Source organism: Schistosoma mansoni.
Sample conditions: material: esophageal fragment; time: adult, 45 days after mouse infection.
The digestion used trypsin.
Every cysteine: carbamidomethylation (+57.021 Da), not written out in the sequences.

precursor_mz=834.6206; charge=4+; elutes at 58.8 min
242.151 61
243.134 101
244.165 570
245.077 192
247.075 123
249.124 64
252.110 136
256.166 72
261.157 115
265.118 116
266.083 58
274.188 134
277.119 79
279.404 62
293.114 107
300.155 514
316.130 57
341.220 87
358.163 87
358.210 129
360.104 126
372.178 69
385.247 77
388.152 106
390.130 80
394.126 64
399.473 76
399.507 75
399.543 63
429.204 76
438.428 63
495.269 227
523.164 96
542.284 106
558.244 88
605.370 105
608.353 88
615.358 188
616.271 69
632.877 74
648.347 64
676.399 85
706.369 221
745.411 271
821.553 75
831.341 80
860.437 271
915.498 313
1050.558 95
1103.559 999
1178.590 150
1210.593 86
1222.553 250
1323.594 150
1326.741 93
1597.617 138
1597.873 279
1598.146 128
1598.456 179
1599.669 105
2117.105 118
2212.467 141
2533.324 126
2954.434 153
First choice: LADLEEFEDENYEYDDELGSVDHIHNPK
Confidence in the match: strong, 90%
Lower-ranked matches: none found
Calculated mass: 3334.4426 Da | Share of listed intensity explained: 39% | Bonds covered: 9 of 27 | Source protein: Cadherin domain-containing protein (A0A5K4EDH1) | Protein positions: 1106-1133 | Species: Schistosoma mansoni | Residues whose order the peaks leave open: L1-D3, L4-E5, E6-L18, G19-V21, P27-K28
Peak assignments: 244.165 -> y2; 300.155 -> b3; 358.163 -> int DLE; 358.210 -> y3; 360.104 -> int DDE; 372.178 -> int LEE; 394.126 -> int YDD; 495.269 -> y4; 523.164 -> int EYDD; 542.284 -> b5; 608.353 -> y5; 745.411 -> y6; 860.437 -> y7; 1103.559 -> y10